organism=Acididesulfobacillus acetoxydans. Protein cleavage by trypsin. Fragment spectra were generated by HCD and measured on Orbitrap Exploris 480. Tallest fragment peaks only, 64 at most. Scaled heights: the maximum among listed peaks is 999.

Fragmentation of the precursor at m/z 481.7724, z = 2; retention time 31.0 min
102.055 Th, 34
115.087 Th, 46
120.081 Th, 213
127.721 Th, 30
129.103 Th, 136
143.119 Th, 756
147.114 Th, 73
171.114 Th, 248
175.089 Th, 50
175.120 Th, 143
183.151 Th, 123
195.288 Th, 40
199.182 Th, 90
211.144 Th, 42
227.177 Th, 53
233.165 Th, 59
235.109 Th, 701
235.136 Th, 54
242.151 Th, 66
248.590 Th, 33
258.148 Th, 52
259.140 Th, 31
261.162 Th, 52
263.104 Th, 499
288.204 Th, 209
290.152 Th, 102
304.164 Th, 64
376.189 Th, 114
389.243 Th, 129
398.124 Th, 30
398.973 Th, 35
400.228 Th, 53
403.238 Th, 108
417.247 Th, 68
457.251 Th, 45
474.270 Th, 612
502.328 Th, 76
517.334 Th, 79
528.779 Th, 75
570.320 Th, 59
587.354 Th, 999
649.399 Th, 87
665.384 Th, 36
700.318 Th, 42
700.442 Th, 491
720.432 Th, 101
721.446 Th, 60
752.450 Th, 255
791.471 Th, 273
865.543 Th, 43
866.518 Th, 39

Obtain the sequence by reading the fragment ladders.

A precursor at m/z 481.7724 with charge 2+ means a neutral mass of 961.530 Da.

y ladder (C-terminus first), start = water + proton (19.018):
y1 175.120: +156.102 = R
y2 288.204: +113.084 = L/I
y3 417.247: +129.043 = E
y4 474.270: +57.023 = G
y5 587.354: +113.084 = L/I
y6 700.442: +113.088 = L/I
MH+ - last y ion: 262.10 = a gap that may be D + F, or M + M (this step gives no order)

b ladder, read from the N-terminal end, beginning with a proton (1.007):
b2 263.104: +262.097 = a gap that may be D + F, or M + M (this step gives no order)
b3 376.189: +113.085 = L/I

Combined: [262.097]LLGELR. These steps give only the mass of each gap. L stands for leucine or isoleucine, which have the same mass.

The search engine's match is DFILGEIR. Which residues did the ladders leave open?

262.097 Da is DF, whose residues add up to 262.095.
Its calculated mass is 961.523 Da, and the precursor gives 961.530.

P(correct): 0.99
Identified fragments:
- 175.12: y1
- 288.20: y2
- 417.25: y3
- 474.27: y4
- 587.35: y5
- 700.44: y6
- 263.10: b2
- 376.19: b3
- 235.11: a2
- 199.18: internal IL-CO
- 227.18: internal IL
- 233.17: internal FI-CO
- 261.16: internal FI
- 102.06: imm E
- 120.08: imm F
Probable second peptide in the scan: GIAAFILEK/2 at m/z 481.29, with y1 147.11, b2 171.11, b3 242.15, y3 389.24, y4 502.33, y5 649.40, y6 720.43, y7 791.47